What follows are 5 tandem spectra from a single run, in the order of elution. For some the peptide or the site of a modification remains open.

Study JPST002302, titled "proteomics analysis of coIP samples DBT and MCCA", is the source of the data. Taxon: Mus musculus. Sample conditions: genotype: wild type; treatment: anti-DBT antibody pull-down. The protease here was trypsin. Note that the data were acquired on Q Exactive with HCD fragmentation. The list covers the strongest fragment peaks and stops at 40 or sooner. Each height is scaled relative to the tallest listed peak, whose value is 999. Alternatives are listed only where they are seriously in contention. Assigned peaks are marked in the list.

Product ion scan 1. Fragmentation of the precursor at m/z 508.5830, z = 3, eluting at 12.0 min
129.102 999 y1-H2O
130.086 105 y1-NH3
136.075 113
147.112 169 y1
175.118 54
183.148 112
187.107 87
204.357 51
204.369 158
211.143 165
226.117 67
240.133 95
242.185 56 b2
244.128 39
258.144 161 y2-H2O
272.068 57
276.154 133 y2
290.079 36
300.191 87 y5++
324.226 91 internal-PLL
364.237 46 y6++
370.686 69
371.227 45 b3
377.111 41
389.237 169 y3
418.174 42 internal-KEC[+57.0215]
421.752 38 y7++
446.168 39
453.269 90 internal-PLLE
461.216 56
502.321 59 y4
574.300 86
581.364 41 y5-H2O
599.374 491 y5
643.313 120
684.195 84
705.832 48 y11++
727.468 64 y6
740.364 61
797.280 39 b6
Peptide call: LKEC[+57.0215]C[+47.9847]DKPLLEK, probability 0.90
Taxon: Bos taurus; Neutral mass: 1522.727 Da; Residues whose order the peaks leave open: C4-C5

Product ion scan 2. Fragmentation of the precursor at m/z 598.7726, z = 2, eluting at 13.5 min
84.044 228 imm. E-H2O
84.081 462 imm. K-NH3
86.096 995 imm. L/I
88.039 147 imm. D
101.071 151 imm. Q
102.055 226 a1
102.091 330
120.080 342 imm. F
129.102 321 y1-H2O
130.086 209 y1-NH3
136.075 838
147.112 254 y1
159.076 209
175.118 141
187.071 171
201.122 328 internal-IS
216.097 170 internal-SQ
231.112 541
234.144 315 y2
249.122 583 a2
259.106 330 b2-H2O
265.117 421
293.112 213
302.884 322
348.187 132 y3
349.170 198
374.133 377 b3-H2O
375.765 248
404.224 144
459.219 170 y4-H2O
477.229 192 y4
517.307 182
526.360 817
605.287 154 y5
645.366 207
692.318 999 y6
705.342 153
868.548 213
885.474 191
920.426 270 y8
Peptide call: EFDISQQ[+0.9840]NSK, probability 0.45; EFDISQQN[+0.9840]SK, probability 0.45; EFDISQ[+0.9840]QNSK, probability 0.05
The fragments leave the site open.
Taxon: Mus musculus; Neutral mass: 1195.531 Da

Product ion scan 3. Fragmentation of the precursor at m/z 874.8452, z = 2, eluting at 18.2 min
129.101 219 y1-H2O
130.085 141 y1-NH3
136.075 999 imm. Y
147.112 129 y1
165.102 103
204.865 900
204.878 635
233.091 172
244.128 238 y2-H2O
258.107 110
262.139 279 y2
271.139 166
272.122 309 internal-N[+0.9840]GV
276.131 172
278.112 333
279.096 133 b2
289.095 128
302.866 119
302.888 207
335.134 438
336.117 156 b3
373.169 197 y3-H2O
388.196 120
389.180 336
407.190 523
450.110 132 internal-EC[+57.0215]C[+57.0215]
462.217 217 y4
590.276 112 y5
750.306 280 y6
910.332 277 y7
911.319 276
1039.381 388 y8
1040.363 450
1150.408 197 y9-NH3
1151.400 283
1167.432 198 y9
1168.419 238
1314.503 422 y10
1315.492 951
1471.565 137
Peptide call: YN[+0.9840]GVFQEC[+57.0215]C[+57.0215]QAEDK, probability 0.50; YNGVFQ[+0.9840]EC[+57.0215]C[+57.0215]QAEDK, probability 0.40
The fragments leave the site open.
Taxon: Bos taurus; Neutral mass: 1747.676 Da

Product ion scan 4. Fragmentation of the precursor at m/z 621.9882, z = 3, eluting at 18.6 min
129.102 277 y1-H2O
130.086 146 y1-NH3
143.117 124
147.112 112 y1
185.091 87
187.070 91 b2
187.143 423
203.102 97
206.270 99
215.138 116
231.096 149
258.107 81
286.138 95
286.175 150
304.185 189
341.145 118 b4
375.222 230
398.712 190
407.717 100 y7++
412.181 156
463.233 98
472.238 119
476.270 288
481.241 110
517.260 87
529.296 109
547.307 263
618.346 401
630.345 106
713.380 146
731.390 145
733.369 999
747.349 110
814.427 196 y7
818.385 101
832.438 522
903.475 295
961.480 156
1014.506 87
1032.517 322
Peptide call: GEPGFRGPPGPYGRPGHK isolated at M+1, probability 0.80
Neutral mass: 1862.943 Da (M+1 peak)

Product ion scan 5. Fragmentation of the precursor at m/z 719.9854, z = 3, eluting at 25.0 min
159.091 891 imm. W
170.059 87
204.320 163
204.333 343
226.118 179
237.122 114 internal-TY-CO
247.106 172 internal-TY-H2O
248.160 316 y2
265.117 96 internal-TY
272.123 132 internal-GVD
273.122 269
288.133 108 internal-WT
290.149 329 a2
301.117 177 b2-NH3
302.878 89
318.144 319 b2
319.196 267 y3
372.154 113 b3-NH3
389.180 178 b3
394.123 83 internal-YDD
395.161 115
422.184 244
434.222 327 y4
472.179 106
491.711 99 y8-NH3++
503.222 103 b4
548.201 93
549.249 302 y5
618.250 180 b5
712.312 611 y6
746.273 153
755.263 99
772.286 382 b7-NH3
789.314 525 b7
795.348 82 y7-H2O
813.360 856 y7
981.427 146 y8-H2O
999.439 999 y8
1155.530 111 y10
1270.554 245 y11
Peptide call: [+26.0157]-QYANDNGVDGVWTYDDATK, probability 0.90
Taxon: Streptococcus sp.; Neutral mass: 2156.934 Da; Residues whose order the peaks leave open: Q1-Y2, N6-G7, G10-V11, T18-K19